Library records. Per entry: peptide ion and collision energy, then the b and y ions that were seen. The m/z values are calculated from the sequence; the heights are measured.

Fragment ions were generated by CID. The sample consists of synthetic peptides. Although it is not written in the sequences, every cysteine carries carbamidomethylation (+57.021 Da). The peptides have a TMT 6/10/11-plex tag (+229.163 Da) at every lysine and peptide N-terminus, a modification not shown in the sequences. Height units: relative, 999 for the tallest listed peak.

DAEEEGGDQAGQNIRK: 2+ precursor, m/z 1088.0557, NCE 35
345.197 100 b1
376.276 90 y1
416.234 50 b2
532.377 50 y2
545.277 170 b3
572.343 150 y8++
645.461 50 y3
674.319 190 b4
686.878 130 y11++
751.400 70 y12++
759.504 60 y4
803.362 250 b5
815.921 80 y13++
860.383 60 b6
880.442 20 y14++
887.562 40 y5
900.422 50 b15++
915.961 529 y15++
944.584 130 y6
1015.621 140 y7
1032.432 999 b8
1143.680 939 y8
1160.490 80 b9
1231.528 70 b10
1258.707 40 y9
1288.549 30 b11
1315.728 50 y10
1372.749 270 y11
1416.608 40 b12
1501.792 90 y12
1530.651 40 b13
1630.835 70 y13
1643.735 20 b14
1759.877 20 y14
1799.836 50 b15
1830.914 110 y15

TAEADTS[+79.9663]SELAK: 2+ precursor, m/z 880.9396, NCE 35
331.218 60 b1
376.276 420 y1
402.255 60 b2
447.313 170 y2
522.762 240 y7++
531.298 240 b3
560.397 210 y3
580.276 10 y8++
602.335 120 b4
615.794 10 y9++
680.316 20 y10++
689.440 90 y4
717.362 999 b5
776.472 430 y5
818.409 200 b6
943.470 30 y6
985.408 20 b7
1044.518 250 y7
1072.440 10 b8
1159.545 50 y8
1201.482 80 b9
1230.582 100 y9
1314.566 70 b10
1359.624 30 y10
1385.604 160 b11
1430.661 30 y11

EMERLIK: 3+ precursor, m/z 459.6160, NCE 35
188.642 50 y1++
301.726 20 y3++
359.213 719 b1
376.276 949 y1
379.776 859 y4++
388.202 999 b4++
444.297 90 y5++
444.744 350 b5++
489.360 539 y2
490.253 340 b2
501.286 250 b6++
509.818 979 y6++
602.444 659 y3
619.296 420 b3
758.545 250 y4

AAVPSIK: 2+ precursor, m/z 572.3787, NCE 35
301.207 100 b1
372.244 360 b2
376.276 130 y1
471.313 609 b3
489.360 40 y2
655.398 50 b5
673.445 999 y4
768.482 40 b6
772.513 110 y5
843.550 110 y6

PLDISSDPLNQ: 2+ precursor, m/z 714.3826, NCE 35
261.119 110 y2
440.307 80 b2
471.256 480 y4
555.334 60 b3
586.283 110 y5
668.418 390 b4
673.315 80 y6
755.450 120 b5
760.347 180 y7
842.482 140 b6
873.431 30 y8
957.509 999 b7
988.458 40 y9
1054.562 20 b8
1167.646 380 b9
1281.689 270 b10